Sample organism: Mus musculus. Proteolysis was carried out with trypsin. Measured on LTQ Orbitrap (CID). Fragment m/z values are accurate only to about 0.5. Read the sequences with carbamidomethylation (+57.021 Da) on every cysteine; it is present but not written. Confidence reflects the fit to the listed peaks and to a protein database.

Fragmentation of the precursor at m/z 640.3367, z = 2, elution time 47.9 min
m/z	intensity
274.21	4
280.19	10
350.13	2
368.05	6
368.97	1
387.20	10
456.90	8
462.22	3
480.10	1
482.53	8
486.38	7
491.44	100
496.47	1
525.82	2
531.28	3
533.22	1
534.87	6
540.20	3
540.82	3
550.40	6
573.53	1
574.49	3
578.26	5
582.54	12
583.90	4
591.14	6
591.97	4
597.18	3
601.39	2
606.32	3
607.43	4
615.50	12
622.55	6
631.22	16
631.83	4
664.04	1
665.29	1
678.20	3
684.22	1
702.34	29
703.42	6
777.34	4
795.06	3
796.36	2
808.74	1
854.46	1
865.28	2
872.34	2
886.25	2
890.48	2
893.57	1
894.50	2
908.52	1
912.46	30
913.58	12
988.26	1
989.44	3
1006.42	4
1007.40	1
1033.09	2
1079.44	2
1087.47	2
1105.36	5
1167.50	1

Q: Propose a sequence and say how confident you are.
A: LSS(ph)PLSEVIVR
Assignment confidence: 0.99

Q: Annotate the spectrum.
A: 274.21: y2 | 387.20: y3 | 486.38: y4 | 615.50: y5 | 702.34: y6 | 912.46: y8 | 456.90: y8 2+ | 540.20: y9 2+ | 583.90: y10 2+ | 368.05: b3 | 578.26: b5 | 1006.42: b9 | 1105.36: b10 | 597.18: y5-H2O | 491.44: y9-H3PO4 2+ | 534.87: y10-H3PO4 2+ | 350.13: b3-H2O | 908.52: b9-H3PO4 | 1087.47: b10-H2O | 631.22: prec-H2O 2+ | 368.97: b3 iso1 | 703.42: y6 iso1 | 913.58: y8 iso1

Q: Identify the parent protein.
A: DNA topoisomerase 2-binding protein 1 (Topbp1, Q6ZQF0), residues 861 to 871.